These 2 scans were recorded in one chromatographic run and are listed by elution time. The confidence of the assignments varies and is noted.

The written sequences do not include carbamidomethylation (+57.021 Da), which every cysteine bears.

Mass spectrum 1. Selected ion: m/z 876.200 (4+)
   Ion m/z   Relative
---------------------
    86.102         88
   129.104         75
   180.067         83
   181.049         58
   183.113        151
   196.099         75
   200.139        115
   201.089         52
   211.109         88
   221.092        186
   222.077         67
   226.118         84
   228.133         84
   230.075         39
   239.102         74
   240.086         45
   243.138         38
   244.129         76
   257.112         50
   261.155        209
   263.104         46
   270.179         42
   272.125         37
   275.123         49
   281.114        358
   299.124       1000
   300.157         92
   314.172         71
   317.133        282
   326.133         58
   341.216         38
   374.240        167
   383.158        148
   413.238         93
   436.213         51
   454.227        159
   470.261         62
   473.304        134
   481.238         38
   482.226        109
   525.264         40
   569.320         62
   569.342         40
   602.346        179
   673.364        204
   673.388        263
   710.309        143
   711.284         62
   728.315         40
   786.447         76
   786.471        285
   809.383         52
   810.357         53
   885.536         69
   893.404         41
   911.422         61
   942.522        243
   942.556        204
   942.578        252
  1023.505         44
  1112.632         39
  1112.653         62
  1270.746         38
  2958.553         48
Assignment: not identified
Neutral mass: 3500.771 Da

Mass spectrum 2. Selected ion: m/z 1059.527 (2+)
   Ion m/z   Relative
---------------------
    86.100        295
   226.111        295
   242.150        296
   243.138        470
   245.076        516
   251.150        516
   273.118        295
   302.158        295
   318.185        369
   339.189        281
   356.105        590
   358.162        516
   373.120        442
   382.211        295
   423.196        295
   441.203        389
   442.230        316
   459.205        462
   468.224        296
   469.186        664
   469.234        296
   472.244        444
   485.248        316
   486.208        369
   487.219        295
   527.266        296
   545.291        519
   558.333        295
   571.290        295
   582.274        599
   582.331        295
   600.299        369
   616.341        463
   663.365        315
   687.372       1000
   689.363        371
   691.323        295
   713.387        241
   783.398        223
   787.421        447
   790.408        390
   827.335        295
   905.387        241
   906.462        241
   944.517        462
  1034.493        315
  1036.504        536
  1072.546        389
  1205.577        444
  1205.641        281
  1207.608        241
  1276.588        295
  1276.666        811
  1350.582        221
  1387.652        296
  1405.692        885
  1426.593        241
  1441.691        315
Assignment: QDELLLEAFNSAVAANIGNK selected as M+1 [35%]; or EIDSLHFVFDFKLTHNR [30%]
The fragments do not clearly separate these candidates.
Neutral mass: 2117.039 Da (M+1 peak)
Interpreted peaks, taking the likeliest candidate: y6 at 616.341, y7 at 687.372, y10 at 944.517, y12 at 1205.641, y13 at 1276.666, y14 at 1405.692, b3-17 at 356.105, b4-17 at 469.186, b5-17 at 582.274, int. AVA at 242.150, int. NSA at 273.118, int. DEL at 358.162

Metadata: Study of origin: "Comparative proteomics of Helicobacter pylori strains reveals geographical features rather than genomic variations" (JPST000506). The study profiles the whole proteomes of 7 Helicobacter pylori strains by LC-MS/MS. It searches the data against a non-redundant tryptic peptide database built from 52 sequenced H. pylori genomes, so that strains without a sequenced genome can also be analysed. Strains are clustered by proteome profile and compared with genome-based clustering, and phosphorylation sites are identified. Sample conditions: organism: Helicobacter pylori. The proteins underwent trypsin digestion.